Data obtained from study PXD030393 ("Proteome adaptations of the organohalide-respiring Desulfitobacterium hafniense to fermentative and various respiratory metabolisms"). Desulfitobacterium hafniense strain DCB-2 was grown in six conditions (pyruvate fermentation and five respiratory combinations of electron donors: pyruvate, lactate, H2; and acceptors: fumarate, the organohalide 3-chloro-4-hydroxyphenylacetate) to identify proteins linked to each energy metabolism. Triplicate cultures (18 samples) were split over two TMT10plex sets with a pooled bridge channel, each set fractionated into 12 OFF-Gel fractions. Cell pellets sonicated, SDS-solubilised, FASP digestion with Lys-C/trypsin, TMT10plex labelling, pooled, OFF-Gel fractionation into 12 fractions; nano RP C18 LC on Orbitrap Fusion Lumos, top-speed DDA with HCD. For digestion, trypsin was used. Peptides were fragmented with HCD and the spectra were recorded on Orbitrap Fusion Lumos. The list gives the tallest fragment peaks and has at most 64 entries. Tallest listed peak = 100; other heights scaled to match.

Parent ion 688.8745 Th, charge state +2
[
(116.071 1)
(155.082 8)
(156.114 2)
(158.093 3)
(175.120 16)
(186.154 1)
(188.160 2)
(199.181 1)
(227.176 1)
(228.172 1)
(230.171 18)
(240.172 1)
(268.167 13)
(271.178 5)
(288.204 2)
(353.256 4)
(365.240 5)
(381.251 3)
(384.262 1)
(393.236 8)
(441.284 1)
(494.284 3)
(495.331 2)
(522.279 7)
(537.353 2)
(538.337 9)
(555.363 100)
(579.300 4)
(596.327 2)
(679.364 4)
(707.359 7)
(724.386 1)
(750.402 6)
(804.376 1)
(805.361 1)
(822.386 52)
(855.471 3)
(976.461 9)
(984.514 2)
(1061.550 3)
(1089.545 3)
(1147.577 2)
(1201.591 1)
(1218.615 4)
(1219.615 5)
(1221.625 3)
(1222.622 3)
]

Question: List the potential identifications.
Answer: (tmt)-YQ(deam)GQDPGLLR (near certain, 99%)

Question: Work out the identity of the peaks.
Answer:
mz,ion
555.363,y5
822.386,b5
230.171,intact tag
175.120,y1
268.167,internal PGL
538.337,y5-NH3
976.461,b7
393.236,b1
155.082,internal PG
522.279,b2
707.359,b4
365.240,a1
271.178,y2-NH3
679.364,a4
579.300,b3
381.251,internal PGLL
1089.545,b8
1061.550,a8
494.284,a2
158.093,y1-NH3
855.471,y8
984.514,y9
288.204,y2
441.284,y4-NH3
804.376,b5-H2O
805.361,b5-NH3
199.181,internal LL-CO
227.176,internal LL
384.262,y3-NH3

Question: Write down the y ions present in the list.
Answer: y1, y2, y5, y8 and y9.

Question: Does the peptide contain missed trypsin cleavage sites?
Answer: It has none.

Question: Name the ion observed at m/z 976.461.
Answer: The ion b7 accounts for m/z 976.461: the first 7 residues (YQGQDPG), charge 1+.

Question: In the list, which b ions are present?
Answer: b1, b2, b3, b4, b5, b7 and b8.